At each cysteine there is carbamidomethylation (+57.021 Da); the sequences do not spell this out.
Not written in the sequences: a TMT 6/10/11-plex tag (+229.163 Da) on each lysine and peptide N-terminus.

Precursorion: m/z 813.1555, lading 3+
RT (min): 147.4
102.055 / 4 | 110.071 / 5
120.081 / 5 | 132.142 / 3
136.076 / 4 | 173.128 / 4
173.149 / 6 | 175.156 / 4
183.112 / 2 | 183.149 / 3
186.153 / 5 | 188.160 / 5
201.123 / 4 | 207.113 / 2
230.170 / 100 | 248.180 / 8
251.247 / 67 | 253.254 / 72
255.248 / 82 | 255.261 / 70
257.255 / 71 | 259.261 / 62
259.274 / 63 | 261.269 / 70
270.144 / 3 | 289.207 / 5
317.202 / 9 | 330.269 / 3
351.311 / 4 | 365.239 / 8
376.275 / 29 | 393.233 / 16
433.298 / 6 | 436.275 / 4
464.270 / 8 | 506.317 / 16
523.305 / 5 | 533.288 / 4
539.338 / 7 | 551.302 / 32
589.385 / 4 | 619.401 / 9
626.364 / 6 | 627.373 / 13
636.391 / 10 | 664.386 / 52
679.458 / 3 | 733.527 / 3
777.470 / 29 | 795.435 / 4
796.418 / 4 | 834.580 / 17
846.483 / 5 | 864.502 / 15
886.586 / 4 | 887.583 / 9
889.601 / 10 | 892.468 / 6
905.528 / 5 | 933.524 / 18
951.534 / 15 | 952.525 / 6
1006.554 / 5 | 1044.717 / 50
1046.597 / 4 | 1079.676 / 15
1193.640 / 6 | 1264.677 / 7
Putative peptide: SFSLLSSIEAEPITKK
Reliability: 99%
Chemical formula: C103[13C]12H192N21[15N]3O32; Monoisotopic mass: 2436.4448 Da; Cleavages seen: 11 of 15; Protein: Vitellogenin domain-containing protein (MGAL_10B060088, A0A8B6F476); Position in protein: 2193-2208; Organism: Mytilus galloprovincialis; Order not fixed by the main ion series: I8-E11, P12-I13
Marked peaks:
ion	m/z
immonium E	102.055
immonium F	120.081
whole tag	230.170
a1	289.207
b1	317.202
y1	376.275
a2	436.275
b2	464.270
a3	523.305
b3-18	533.288
b3	551.302
a4	636.391
b4	664.386
y2	733.527
b5	777.470
y3	834.580
b6	864.502
b7-18	933.524
b7	951.534
y5	1044.717

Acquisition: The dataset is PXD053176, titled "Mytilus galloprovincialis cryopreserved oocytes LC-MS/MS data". Species of origin: Mytilus galloprovincialis. Sample conditions: material: oocytes; multiplexed conditions: seawater control, DMSO 1.5 M, ethylene glycol 1.5 M, each cryoprotectant with flash freezing or monitored slow freezing; fraction: 7. The digesting enzyme was trypsin. The mass spectrometer used for acquisition was LTQ Orbitrap Elite.